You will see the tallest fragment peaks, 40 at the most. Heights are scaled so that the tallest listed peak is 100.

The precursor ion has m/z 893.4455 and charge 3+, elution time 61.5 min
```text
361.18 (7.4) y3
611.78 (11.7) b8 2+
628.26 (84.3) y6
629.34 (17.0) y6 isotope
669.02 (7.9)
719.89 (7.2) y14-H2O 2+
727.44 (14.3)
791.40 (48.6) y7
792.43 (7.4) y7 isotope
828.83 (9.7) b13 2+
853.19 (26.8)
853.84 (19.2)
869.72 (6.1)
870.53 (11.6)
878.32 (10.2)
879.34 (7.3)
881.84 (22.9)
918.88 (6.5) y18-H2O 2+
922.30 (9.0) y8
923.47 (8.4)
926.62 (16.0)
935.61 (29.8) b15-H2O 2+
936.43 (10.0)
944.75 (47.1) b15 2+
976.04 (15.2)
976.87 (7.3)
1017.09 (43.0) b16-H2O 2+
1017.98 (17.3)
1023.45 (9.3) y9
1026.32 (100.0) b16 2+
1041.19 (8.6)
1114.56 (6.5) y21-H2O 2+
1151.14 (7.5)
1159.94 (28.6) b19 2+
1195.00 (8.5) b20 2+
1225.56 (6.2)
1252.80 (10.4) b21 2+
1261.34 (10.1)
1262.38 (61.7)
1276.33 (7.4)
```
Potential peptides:
1. K(+304.21)DLYANNVMSGGTTMYPGIADR - leaning
2. (+304.21)-KDLYANNVMSGGTTMYPGIADR - doubtful
From protein: Actin, alpha skeletal muscle (ACTA1, P68133) | Species: Homo sapiens

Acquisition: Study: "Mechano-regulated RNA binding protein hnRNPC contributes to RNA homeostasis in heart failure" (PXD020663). The origin of the sample is Homo sapiens. Digestion: trypsin. These are CID spectra acquired on Orbitrap Fusion Lumos. Fragments were measured at unit resolution, so match them within 0.5 m/z.